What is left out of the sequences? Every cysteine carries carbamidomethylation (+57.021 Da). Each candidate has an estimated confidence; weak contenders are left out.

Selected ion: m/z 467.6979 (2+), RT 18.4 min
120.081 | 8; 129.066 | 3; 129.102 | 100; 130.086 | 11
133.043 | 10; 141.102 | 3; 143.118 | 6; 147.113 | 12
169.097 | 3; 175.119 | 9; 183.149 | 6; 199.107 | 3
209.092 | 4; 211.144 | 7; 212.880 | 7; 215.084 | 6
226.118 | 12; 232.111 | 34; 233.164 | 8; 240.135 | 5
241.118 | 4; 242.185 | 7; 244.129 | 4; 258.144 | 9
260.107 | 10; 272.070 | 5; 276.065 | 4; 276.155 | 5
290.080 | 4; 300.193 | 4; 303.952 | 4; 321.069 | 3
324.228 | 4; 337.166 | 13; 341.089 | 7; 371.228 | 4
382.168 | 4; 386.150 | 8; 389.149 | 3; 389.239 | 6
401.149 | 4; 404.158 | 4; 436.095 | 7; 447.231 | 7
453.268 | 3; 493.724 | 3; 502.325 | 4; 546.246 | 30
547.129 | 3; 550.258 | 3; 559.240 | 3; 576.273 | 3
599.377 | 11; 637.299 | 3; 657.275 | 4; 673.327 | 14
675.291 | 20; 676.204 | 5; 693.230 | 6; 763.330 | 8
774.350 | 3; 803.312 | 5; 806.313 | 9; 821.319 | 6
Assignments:
mz,ion
175.119,y1 +R
546.246,y4 +PNC
675.291,y5 +E
774.350,y6 +V
260.107,b2 +CV
389.149,b3 +E
657.275,y5-H2O
133.043,a1
232.111,a2
Suggested sequence: CVEPNCR
Chance of being right: 0.90
Other possibilities: none
Elemental formula: C35H59N13O13S2; Calculated mass: 933.3797 Da; Precursor mass error: +1.7 ppm; Share of listed intensity explained: 23%; Bonds covered: 4 of 6; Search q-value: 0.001; Termini: one end was not made by the enzyme

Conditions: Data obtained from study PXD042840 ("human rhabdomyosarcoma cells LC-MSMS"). Species sampled: Homo sapiens. Experimental condition: strain: RD cell line; EV-A71 strain H; material: cells; medium: DMEM with 2% FBS; treatment: EV-A71 infection + Pien Tze Huang; dose: 20 µg/mL Pien Tze Huang; MOI 0.01; time: 24 h. The enzyme used for digestion was trypsin. Fragment spectra were generated by HCD and measured on Q Exactive HF.